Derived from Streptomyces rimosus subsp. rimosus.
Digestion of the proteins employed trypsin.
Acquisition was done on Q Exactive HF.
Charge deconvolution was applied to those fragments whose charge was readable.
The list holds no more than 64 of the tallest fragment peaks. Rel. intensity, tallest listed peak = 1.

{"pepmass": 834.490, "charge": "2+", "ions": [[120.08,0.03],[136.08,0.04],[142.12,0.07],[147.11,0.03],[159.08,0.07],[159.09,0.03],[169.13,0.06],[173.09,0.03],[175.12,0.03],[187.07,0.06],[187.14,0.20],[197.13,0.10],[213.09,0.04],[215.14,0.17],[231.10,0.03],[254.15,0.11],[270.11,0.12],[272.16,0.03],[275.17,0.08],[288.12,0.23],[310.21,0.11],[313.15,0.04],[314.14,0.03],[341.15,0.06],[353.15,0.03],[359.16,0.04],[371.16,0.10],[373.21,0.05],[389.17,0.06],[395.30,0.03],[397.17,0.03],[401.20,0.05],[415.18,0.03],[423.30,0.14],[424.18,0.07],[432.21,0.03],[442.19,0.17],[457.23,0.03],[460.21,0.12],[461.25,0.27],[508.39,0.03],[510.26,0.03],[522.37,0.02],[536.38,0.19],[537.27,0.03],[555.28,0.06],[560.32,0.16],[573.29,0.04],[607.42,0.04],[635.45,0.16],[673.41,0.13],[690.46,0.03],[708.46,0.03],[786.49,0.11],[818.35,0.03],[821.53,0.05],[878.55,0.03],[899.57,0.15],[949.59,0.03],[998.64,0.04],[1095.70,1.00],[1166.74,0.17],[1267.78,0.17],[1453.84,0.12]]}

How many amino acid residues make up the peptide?
Its length is 16 residues.

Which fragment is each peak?
147.11 is y1, 275.17 is y3, 461.25 is y4, 560.32 is y5, 673.41 is y6, 786.49 is y7, 899.57 is y8, 998.64 is y9, 1095.70 is y10, 1166.74 is y11, 1267.78 is y12, 1453.84 is y14, 215.14 is b2, 272.16 is b3, 401.20 is b4, 573.29 is b6, 197.13 is b2-H2O, 254.15 is b3-H2O, 555.28 is b6-H2O, 187.14 is a2, 373.21 is a4, 159.08 is internal-TG, 173.09 is internal-TA, 187.07 is internal-GE, 213.09 is internal-ET-H2O, 231.10 is internal-ET, 270.11 is internal-TGE-H2O, 288.12 is internal-TGE, 310.21 is internal-PVL, 359.16 is internal-GETA, 389.17 is internal-TGET, 423.30 is internal-PVLL, 536.38 is internal-PVLLL, 635.45 is internal-PVLLLV, 159.09 is immonium W

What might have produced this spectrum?
ITGETAPVLLLVWGAK
Conf.: almost certain